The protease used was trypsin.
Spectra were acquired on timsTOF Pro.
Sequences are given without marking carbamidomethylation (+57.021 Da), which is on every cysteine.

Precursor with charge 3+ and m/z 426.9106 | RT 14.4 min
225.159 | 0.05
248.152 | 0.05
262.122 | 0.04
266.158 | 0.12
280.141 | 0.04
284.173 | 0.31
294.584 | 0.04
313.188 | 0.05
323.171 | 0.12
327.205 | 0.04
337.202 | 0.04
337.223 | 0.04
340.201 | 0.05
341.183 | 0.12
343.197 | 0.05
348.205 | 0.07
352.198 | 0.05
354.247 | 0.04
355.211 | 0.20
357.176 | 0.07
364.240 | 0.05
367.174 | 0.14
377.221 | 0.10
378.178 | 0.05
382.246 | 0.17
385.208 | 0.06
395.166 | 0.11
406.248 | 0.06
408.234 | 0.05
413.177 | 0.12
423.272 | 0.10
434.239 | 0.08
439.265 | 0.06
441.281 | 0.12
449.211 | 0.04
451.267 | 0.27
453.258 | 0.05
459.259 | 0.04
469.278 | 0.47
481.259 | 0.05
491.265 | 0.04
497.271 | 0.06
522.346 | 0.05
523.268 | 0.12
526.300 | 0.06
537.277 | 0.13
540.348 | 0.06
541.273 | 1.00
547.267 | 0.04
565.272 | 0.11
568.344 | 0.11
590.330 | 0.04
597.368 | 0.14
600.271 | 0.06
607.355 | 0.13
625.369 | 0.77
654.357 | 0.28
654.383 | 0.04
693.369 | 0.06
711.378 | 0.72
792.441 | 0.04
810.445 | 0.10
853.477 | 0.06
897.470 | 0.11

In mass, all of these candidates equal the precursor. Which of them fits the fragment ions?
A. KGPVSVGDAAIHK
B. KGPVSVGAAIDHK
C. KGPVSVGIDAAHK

The answer is C, KGPVSVGIDAAHK. Matched ions (b and y): 10 for A, 10 for B and 13 for C.

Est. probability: 99%
Peak assignments:
y2 284.173
y3 355.211
y5 541.273
y6 654.357
y7 711.378
y8 810.445
y9 897.470
b4 382.246
b5 469.278
b6 568.344
b7 625.369
b7²⁺ 313.188
b9 853.477
y4-H2O 408.234
y5-H2O 523.268
y7-H2O 693.369
y8-H2O 792.441
b4-H2O 364.240
b5-H2O 451.267
b7-H2O 607.355
a5 441.281
a6 540.348
a7 597.368
int. AAH 280.141
int. GPVS 341.183
int. VSVG 343.197
int. GIDA 357.176
int. VGID 385.208
int. DAAH 395.166